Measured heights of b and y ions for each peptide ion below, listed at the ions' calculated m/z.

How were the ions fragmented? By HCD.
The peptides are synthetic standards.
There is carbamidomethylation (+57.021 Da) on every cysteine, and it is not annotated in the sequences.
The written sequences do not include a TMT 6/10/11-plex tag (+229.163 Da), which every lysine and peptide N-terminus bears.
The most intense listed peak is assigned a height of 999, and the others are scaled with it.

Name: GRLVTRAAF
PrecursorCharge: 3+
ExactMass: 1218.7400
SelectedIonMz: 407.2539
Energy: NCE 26
peaks:
  - [166.086, 922, "y(1)"]
  - [222.150, 538, "b(2)++"]
  - [237.123, 179, "y(2)"]
  - [278.692, 51, "b(3)++"]
  - [287.192, 51, "b(1)"]
  - [328.226, 128, "b(4)++"]
  - [378.750, 77, "b(5)++"]
  - [456.801, 51, "b(6)++"]
  - [464.262, 77, "y(4)"]
  - [565.309, 999, "y(5)"]
  - [664.378, 435, "y(6)"]
  - [777.462, 333, "y(7)"]

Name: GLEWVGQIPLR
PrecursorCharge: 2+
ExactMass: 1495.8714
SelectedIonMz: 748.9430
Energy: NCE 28
peaks:
  - [175.119, 656, "y(1)"]
  - [287.192, 232, "b(1)"]
  - [385.256, 666, "y(3)"]
  - [400.276, 484, "b(2)"]
  - [498.340, 131, "y(4)"]
  - [529.318, 999, "b(3)"]
  - [626.398, 50, "y(5)"]
  - [683.420, 636, "y(6)"]
  - [715.398, 515, "b(4)"]
  - [782.488, 394, "y(7)"]
  - [814.466, 504, "b(5)"]
  - [871.488, 121, "b(6)"]
  - [968.568, 676, "y(8)"]
  - [999.546, 555, "b(7)"]
  - [1097.610, 333, "y(9)"]
  - [1112.630, 797, "b(8)"]
  - [1210.694, 141, "y(10)"]
  - [1322.767, 202, "b(10)"]

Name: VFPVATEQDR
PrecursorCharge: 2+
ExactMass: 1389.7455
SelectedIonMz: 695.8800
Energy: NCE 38
peaks:
  - [175.119, 659, "y(1)"]
  - [290.146, 40, "y(2)"]
  - [329.239, 999, "b(1)"]
  - [418.204, 210, "y(3)"]
  - [458.230, 20, "y(8)++"]
  - [476.307, 629, "b(2)"]
  - [531.764, 10, "y(9)++"]
  - [547.247, 30, "y(4)"]
  - [573.360, 50, "b(3)"]
  - [648.295, 60, "y(5)"]
  - [672.428, 190, "b(4)"]
  - [719.332, 120, "y(6)"]
  - [743.465, 160, "b(5)"]
  - [818.400, 60, "y(7)"]
  - [844.513, 70, "b(6)"]
  - [915.453, 559, "y(8)"]
  - [973.556, 70, "b(7)"]
  - [1062.521, 430, "y(9)"]
  - [1101.614, 20, "b(8)"]
  - [1216.641, 100, "b(9)"]

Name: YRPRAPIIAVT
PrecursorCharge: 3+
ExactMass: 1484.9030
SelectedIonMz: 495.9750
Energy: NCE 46
peaks:
  - [120.066, 470, "y(1)"]
  - [219.134, 100, "y(2)"]
  - [275.171, 140, "b(2)++"]
  - [393.234, 320, "b(1)"]
  - [401.748, 230, "b(4)++"]
  - [437.266, 130, "b(5)++"]
  - [485.793, 500, "b(6)++"]
  - [542.335, 999, "b(7)++"]
  - [549.335, 130, "b(2)"]
  - [598.877, 350, "b(8)++"]
  - [646.387, 80, "b(3)"]
  - [970.578, 120, "b(6)"]
  - [1083.662, 80, "b(7)"]

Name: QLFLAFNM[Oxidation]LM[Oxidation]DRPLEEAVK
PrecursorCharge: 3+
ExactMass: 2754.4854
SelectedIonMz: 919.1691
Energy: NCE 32
peaks:
  - [358.229, 555, "b(1)"]
  - [376.276, 555, "y(1)"]
  - [471.313, 444, "b(2)"]
  - [475.344, 111, "y(2)"]
  - [546.381, 222, "y(3)"]
  - [585.856, 999, "y(8)++"]
  - [618.381, 444, "b(3)"]
  - [675.424, 222, "y(4)"]
  - [731.465, 333, "b(4)"]
  - [802.502, 333, "b(5)"]
  - [949.571, 222, "b(6)"]
  - [1014.603, 333, "y(7)"]

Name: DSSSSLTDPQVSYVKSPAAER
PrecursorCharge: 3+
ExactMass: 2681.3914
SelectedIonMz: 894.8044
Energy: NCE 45
peaks:
  - [175.119, 779, "y(1)"]
  - [304.162, 60, "y(2)"]
  - [345.197, 669, "b(1)"]
  - [375.199, 80, "y(3)"]
  - [432.229, 360, "b(2)"]
  - [446.236, 40, "y(4)"]
  - [494.293, 20, "y(7)++"]
  - [519.261, 410, "b(3)"]
  - [543.289, 360, "y(5)"]
  - [606.293, 539, "b(4)"]
  - [625.359, 30, "y(9)++"]
  - [630.321, 250, "y(6)"]
  - [693.325, 999, "b(5)"]
  - [718.409, 20, "y(11)++"]
  - [806.409, 270, "b(6)"]
  - [830.965, 50, "y(13)++"]
  - [907.457, 130, "b(7)"]
  - [987.578, 90, "y(7)"]
  - [1022.484, 719, "b(8)"]
  - [1086.647, 70, "y(8)"]
  - [1247.595, 20, "b(10)"]
  - [1249.710, 60, "y(9)"]
  - [1336.742, 120, "y(10)"]
  - [1435.811, 60, "y(11)"]
  - [1660.922, 50, "y(13)"]

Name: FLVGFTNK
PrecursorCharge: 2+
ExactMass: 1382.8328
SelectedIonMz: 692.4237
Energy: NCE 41
peaks:
  - [376.276, 220, "y(1)"]
  - [377.239, 999, "b(1)"]
  - [490.319, 939, "y(2)"]
  - [589.391, 270, "b(3)"]
  - [591.366, 230, "y(3)"]
  - [646.413, 250, "b(4)"]
  - [738.435, 100, "y(4)"]
  - [793.481, 110, "b(5)"]
  - [795.456, 350, "y(5)"]
  - [894.529, 210, "b(6)"]
  - [1007.609, 100, "y(7)"]

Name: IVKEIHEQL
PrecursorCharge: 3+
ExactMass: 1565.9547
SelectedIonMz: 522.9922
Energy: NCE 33
peaks:
  - [132.102, 40, "y(1)"]
  - [260.160, 100, "y(2)"]
  - [343.254, 30, "b(1)"]
  - [389.203, 30, "y(3)"]
  - [400.294, 40, "b(3)++"]
  - [464.815, 609, "b(4)++"]
  - [521.357, 999, "b(5)++"]
  - [526.262, 60, "y(4)"]
  - [589.887, 839, "b(6)++"]
  - [612.861, 10, "y(8)++"]
  - [639.346, 40, "y(5)"]
  - [654.408, 659, "b(7)++"]
  - [718.437, 20, "b(8)++"]
  - [928.623, 10, "b(4)"]
  - [1041.707, 20, "b(5)"]

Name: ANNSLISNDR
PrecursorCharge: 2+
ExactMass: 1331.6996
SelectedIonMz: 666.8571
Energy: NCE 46
peaks:
  - [175.119, 999, "y(1)"]
  - [290.146, 70, "y(2)"]
  - [301.207, 260, "b(1)"]
  - [404.189, 50, "y(3)"]
  - [415.250, 220, "b(2)"]
  - [491.221, 150, "y(4)"]
  - [529.293, 340, "b(3)"]
  - [604.305, 70, "y(5)"]
  - [616.325, 639, "b(4)"]
  - [717.389, 50, "y(6)"]
  - [729.409, 280, "b(5)"]
  - [804.421, 60, "y(7)"]
  - [842.493, 40, "b(6)"]
  - [918.464, 50, "y(8)"]
  - [1032.507, 30, "y(9)"]

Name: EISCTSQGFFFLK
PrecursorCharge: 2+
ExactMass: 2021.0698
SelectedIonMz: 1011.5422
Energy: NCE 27
peaks:
  - [359.213, 470, "b(1)"]
  - [376.276, 999, "y(1)"]
  - [472.297, 599, "b(2)"]
  - [489.360, 360, "y(2)"]
  - [559.329, 270, "b(3)"]
  - [636.428, 490, "y(3)"]
  - [719.360, 180, "b(4)"]
  - [783.497, 360, "y(4)"]
  - [820.407, 250, "b(5)"]
  - [907.439, 130, "b(6)"]
  - [930.565, 140, "y(5)"]
  - [987.586, 400, "y(6)"]
  - [1035.498, 370, "b(7)"]
  - [1092.519, 80, "b(8)"]
  - [1115.645, 110, "y(7)"]
  - [1202.677, 230, "y(8)"]
  - [1239.588, 220, "b(9)"]
  - [1303.725, 90, "y(9)"]
  - [1386.656, 150, "b(10)"]
  - [1463.755, 90, "y(10)"]
  - [1533.724, 90, "b(11)"]
  - [1550.787, 160, "y(11)"]
  - [1646.809, 180, "b(12)"]

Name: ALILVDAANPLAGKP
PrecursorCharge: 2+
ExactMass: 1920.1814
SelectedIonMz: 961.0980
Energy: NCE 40
peaks:
  - [301.207, 619, "b(1)"]
  - [414.291, 999, "b(2)"]
  - [473.328, 120, "y(2)"]
  - [527.375, 809, "b(3)"]
  - [530.350, 240, "y(3)"]
  - [601.387, 190, "y(4)"]
  - [640.460, 589, "b(4)"]
  - [714.471, 60, "y(5)"]
  - [739.528, 220, "b(5)"]
  - [811.524, 280, "y(6)"]
  - [854.555, 400, "b(6)"]
  - [925.592, 250, "b(7)"]
  - [996.629, 160, "b(8)"]
  - [1067.641, 60, "y(9)"]
  - [1110.672, 140, "b(9)"]
  - [1182.668, 30, "y(10)"]

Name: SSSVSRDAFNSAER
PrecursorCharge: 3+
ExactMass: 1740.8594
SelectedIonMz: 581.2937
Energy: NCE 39
peaks:
  - [175.119, 999, "y(1)"]
  - [304.162, 40, "y(2)"]
  - [317.202, 60, "b(1)"]
  - [375.199, 60, "y(3)"]
  - [404.234, 60, "b(2)"]
  - [417.238, 130, "b(6)++"]
  - [462.231, 140, "y(4)"]
  - [474.751, 310, "b(7)++"]
  - [491.266, 270, "b(3)"]
  - [510.270, 90, "b(8)++"]
  - [533.257, 20, "y(9)++"]
  - [576.274, 280, "y(5)"]
  - [576.773, 30, "y(10)++"]
  - [583.804, 150, "b(9)++"]
  - [590.335, 260, "b(4)"]
  - [626.307, 30, "y(11)++"]
  - [640.825, 230, "b(10)++"]
  - [669.823, 50, "y(12)++"]
  - [677.367, 90, "b(5)"]
  - [684.341, 290, "b(11)++"]
  - [713.339, 70, "y(13)++"]
  - [719.860, 210, "b(12)++"]
  - [723.342, 170, "y(6)"]
  - [784.381, 420, "b(13)++"]
  - [794.379, 549, "y(7)"]
  - [909.406, 120, "y(8)"]